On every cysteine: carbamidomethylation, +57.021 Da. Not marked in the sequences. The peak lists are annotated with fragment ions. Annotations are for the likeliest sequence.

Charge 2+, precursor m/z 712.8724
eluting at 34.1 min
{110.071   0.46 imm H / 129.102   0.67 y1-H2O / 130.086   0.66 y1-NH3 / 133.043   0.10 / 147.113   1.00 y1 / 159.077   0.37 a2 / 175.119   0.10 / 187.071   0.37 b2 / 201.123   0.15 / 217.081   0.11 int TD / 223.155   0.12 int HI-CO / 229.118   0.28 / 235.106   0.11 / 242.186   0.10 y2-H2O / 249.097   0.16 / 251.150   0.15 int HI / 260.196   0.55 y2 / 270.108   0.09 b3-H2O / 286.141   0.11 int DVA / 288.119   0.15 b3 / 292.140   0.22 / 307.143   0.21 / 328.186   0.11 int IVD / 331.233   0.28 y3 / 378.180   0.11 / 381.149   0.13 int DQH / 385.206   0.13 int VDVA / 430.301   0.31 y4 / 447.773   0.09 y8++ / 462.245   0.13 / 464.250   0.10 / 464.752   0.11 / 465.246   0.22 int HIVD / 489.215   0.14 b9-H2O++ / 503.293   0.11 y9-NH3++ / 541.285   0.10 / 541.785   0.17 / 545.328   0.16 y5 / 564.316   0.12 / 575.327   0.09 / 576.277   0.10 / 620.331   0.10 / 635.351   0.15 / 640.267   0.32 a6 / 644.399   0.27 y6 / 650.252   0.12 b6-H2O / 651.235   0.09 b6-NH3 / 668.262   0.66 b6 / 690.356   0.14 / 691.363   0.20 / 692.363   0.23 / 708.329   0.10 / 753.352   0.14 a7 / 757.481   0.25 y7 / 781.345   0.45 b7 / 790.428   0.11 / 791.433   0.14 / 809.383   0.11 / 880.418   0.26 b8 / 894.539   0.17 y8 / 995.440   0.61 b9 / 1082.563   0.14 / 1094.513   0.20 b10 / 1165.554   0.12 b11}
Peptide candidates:
  DATDQHIVDVALK, probability 99%
Calculated monoisotopic mass: 1423.7307 Da
Share of listed intensity explained: 73%
Precursor neutral mass: 1423.730 Da

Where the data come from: Conditions of this sample: run type: standard. Fragmentation method: HCD. The sample consists of synthetic peptides.